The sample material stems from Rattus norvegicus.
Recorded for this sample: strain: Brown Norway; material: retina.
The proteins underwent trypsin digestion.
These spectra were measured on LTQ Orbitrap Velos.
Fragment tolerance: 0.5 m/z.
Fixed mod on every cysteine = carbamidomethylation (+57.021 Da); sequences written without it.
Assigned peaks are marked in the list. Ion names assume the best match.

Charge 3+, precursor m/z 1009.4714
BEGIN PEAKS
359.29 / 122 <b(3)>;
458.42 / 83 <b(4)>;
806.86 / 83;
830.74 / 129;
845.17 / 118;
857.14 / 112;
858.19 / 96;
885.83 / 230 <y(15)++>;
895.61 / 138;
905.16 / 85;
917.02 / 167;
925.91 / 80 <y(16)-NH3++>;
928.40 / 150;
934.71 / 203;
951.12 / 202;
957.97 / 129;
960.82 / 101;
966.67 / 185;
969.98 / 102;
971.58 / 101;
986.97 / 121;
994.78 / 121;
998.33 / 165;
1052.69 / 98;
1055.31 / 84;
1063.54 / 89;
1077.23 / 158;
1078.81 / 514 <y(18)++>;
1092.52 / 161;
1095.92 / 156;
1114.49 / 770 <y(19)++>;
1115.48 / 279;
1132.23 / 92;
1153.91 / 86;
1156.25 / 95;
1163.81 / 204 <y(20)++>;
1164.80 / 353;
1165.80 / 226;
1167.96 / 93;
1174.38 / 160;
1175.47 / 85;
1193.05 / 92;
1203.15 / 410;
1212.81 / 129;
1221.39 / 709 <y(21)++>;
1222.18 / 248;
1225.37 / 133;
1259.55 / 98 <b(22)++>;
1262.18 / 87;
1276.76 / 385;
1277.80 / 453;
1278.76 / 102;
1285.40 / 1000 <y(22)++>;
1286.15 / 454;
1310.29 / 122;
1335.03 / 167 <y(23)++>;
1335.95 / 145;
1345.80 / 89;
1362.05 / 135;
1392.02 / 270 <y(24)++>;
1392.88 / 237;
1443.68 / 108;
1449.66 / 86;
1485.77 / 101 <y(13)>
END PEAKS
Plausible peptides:
1. MINVQDVAECPHFSPFADELTDYVTK: 90%
Modifications: only the fixed ones; Error: +2.8 ppm; Bonds covered: 10 of 25; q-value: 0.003; Observed mass: 3025.392 Da